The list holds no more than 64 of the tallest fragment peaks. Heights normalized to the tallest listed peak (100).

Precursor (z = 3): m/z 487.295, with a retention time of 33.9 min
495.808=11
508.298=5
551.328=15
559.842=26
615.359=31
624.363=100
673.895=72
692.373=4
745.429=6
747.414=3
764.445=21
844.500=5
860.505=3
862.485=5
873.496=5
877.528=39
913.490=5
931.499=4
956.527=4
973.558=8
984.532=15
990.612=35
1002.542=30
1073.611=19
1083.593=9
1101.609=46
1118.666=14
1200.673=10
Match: IVEQLLSRGFAVK (firm)
Mods: none
Monoisotopic mass: 1458.8558 Da
Cleavages seen: 6 of 12
Interpreted peaks:
y(7): 764.445
y(8) +L: 877.528
y(9) +L: 990.612
y(9)²⁺: 495.808
y(10) +Q: 1118.666
y(10)²⁺: 559.842
y(11)²⁺ +E: 624.363
y(12)²⁺ +V: 673.895
y(7)-NH3: 747.414
y(8)-NH3: 860.505
y(10)-NH3²⁺: 551.328
y(11)-H2O²⁺: 615.359

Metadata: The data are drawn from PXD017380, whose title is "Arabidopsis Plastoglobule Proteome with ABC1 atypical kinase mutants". Source organism: Arabidopsis thaliana. Sample conditions: strain: Col-0; time: 2.5 weeks growth; medium: soil, 16 hour photoperiod. The digesting enzyme was trypsin. Run on Q Exactive.